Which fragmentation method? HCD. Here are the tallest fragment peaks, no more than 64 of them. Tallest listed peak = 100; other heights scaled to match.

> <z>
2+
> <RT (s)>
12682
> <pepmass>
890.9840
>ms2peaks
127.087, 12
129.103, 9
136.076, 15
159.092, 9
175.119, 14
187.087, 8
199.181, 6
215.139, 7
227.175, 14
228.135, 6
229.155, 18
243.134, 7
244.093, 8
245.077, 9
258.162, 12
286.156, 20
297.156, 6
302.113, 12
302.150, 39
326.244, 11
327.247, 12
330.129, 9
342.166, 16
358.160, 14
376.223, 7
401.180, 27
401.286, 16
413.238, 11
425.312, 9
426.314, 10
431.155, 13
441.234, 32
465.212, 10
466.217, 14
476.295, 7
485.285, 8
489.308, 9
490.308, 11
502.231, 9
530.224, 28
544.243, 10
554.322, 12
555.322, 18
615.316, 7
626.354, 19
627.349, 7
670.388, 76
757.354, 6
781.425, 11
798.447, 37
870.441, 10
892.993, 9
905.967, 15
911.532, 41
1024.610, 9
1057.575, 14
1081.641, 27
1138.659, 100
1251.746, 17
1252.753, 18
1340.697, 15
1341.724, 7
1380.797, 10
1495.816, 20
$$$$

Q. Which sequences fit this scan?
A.
#1 VWDEIGGLIQPGDIIR 99%

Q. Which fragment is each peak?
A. 1138.66 (y11), 670.39 (y6), 911.53 (y8), 798.45 (y7), 530.22 (b4), 1081.64 (y10), 401.18 (b3), 1495.82 (y14), 286.16 (b2), 1252.75 (y12 isotope), 555.32 (y5-H2O), 1251.75 (y12), 401.29 (y3), 358.16 (int. DEI), 227.18 (int. LI), 175.12 (y1), 431.16 (int. WDE), 258.16 (a2), 302.11 (int. WD), 781.43 (y7-NH3), 544.24 (int. WDEI), 870.44 (b8), 1380.80 (y13), 502.23 (a4), 245.08 (int. DE), 159.09 (imm W), 1024.61 (y9), 215.14 (int. EI-CO), 243.13 (int. EI), 228.14 (int. IGG), 199.18 (int. LI-CO), 757.35 (b7)

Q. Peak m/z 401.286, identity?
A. The signal at m/z 401.286 is annotated y3: the last 3 residues (IIR), charge 1+.

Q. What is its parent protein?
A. SOSS complex subunit B2 (NABP1, Q96AH0), residues 58 to 73.